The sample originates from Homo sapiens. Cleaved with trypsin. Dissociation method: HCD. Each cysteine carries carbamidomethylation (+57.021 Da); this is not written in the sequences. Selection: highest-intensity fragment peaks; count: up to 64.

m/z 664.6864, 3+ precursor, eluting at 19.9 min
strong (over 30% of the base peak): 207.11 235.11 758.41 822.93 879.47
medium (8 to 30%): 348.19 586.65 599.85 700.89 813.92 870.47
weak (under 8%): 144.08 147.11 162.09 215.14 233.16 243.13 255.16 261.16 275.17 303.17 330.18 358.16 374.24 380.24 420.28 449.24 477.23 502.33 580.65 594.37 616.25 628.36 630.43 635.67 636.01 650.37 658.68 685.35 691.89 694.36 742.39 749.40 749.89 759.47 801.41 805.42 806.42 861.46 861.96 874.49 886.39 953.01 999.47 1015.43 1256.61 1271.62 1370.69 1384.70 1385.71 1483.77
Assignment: SFLEDTTPARDEKKVGAK
Chance of being right: 99%
Modifications: none
Chemical formula: C86H142N24O30
Mass error: +2.5 ppm
Source protein: Rab-like protein 6 (RABL6, Q3YEC7)
Position in protein: 402-419
Neutral mass: 1991.037 Da
Ion assignments:
  147.11 y1
  207.11 a2
  215.14 int(LE-CO)
  233.16 int(FL-CO)
  235.11 b2
  243.13 int(LE)
  261.16 int(FL)
  275.17 y3
  330.18 b3-H2O
  348.19 b3
  358.16 int(LED)
  374.24 y4
  380.24 y7^2
  449.24 a4
  477.23 b4
  502.33 y5
  586.65 y16^3
  599.85 y11^2
  630.43 y6
  635.67 y17^3
  636.01 y17^3 isotope
  650.37 y12^2
  658.68 prec-H2O^3
  691.89 y13-H2O^2
  700.89 y13^2
  749.40 y14-H2O^2
  749.89 y14-NH3^2
  758.41 y14^2
  759.47 y7
  813.92 y15-H2O^2
  822.93 y15^2
  870.47 y16-H2O^2
  874.49 y8
  879.47 y16^2
  953.01 y17^2